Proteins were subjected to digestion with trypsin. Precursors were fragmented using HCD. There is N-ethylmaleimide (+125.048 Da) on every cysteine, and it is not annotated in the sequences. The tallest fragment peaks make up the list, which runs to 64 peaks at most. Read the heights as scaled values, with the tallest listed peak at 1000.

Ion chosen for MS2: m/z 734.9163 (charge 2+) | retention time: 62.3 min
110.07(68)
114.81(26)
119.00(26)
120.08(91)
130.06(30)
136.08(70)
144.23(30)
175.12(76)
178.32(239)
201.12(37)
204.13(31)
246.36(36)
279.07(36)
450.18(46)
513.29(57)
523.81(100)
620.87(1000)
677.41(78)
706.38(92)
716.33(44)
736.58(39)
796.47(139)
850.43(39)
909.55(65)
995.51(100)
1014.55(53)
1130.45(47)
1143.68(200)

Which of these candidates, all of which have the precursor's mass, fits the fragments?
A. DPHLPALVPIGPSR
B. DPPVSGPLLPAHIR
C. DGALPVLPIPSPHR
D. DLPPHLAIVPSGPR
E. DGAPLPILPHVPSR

The peptide is DLPPHLAIVPSGPR (D). How many b and y ions match? 3 for A, 2 for B, 2 for C, 8 for D and 2 for E.

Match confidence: 99%
Peak annotations:
620.87: y12++
1143.68: y11
796.47: y8
523.81: y10++
677.41: y13++
175.12: y1
110.07: imm H
909.55: y9
513.29: y5
201.12: a2